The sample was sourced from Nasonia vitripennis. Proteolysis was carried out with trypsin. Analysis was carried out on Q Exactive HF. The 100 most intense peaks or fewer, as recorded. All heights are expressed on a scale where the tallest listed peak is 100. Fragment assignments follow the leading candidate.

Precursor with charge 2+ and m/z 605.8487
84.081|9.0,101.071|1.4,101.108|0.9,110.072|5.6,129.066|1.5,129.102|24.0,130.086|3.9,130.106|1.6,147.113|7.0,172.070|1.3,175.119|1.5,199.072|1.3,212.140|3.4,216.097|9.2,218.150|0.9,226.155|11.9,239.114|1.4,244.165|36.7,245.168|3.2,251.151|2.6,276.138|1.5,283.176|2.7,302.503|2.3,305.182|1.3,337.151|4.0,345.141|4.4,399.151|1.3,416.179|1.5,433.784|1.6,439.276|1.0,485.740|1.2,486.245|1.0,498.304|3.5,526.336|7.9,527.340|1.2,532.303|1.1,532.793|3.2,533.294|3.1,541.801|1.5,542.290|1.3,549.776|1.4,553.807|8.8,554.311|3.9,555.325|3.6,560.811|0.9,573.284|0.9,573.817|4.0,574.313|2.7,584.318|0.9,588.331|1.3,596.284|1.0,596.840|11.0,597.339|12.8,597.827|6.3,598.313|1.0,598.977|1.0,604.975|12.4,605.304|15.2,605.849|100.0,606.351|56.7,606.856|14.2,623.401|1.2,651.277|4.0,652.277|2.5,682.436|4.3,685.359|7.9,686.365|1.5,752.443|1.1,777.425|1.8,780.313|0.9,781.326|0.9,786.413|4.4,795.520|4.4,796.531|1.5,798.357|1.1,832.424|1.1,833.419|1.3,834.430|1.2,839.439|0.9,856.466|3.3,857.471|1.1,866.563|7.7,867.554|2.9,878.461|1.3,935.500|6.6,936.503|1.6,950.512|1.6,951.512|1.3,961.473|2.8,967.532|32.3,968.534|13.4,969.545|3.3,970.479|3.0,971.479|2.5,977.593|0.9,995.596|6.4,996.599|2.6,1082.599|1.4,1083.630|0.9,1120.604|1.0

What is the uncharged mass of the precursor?
It comes to 1209.683 Da, via (m/z − 1.00728) × 2.

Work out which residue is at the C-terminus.
The residue is lysine (K).

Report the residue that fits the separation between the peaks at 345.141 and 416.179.
Between the peaks lies a gap of 71.038, matching alanine (A), for which the residue mass is 71.037.

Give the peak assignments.
y1 +K	147.113
y2 +P	244.165
y5 +PGK	526.336
y6 +R	682.436
y7 +L	795.520
y8 +A	866.563
y8^2	433.784
y9 +E	995.596
y9^2	498.304
y10^2 +N	555.325
b2 +TN	216.097
b3 +E	345.141
b4 +A	416.179
b6 +LR	685.359
b8 +PG	839.439
b9 +K	967.532
b10^2 +P	532.793
y1-H2O	129.102
y1-NH3	130.086
y2-H2O	226.155
y9-H2O	977.593
b2-NH3	199.072
b4-NH3	399.151
b9-NH3	950.512
prec-H2O^2	596.840
prec-NH3^2	597.339
prec^2	605.849
int. PGK	283.176
int. RPGK	439.276
K-NH3 immonium	84.081
K immonium	101.108
y1-H2O M+1	130.106
y2 M+1	245.168
y5 M+1	527.340
b10^2 M+1	533.294
prec^2 M+1	606.351
prec^2 M+2	606.856
b6 M+1	686.365
b9-NH3 M+1	951.512
b9 M+1	968.534
b9 M+2	969.545
y9 M+1	996.599

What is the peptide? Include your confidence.
TNEALRPGKPK - firm, 99%

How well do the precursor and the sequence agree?
-0.1 ppm, based on a calculated m/z of 605.8488.

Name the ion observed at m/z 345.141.
mz=345.141; ion=b3; description=the first 3 residues (TNE), charge 1+

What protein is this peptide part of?
CRAL-TRIO domain-containing protein (100122839, A0A7M7G9B5), residues 278 to 288.